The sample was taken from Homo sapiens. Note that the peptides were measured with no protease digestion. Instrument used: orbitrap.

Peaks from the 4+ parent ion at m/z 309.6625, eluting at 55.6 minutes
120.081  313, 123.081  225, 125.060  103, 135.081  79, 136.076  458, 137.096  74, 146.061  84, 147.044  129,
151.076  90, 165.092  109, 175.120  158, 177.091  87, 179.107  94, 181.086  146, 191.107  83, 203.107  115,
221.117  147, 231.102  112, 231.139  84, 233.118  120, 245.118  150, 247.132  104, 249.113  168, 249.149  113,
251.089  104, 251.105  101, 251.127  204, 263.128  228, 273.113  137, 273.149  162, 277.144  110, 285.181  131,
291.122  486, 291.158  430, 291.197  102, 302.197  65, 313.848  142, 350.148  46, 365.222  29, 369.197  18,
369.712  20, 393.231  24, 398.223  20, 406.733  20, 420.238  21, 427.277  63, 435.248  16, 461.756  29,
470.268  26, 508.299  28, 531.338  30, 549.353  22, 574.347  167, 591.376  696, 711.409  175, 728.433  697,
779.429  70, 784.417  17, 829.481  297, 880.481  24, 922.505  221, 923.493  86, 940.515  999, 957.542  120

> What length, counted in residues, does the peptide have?
Residues: 9.

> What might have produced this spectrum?
DYQTHFRLR
Reliability: high
Competing matches: -

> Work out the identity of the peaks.
120.081 imm F, 136.076 imm Y, 175.120 y1, 251.105 a2, 406.733 y6-NH3++, 427.277 y3-NH3, 470.268 y7-H2O++, 574.347 y4-NH3, 591.376 y4, 711.409 y5-NH3, 728.433 y5, 829.481 y6, 940.515 y7-NH3, 957.542 y7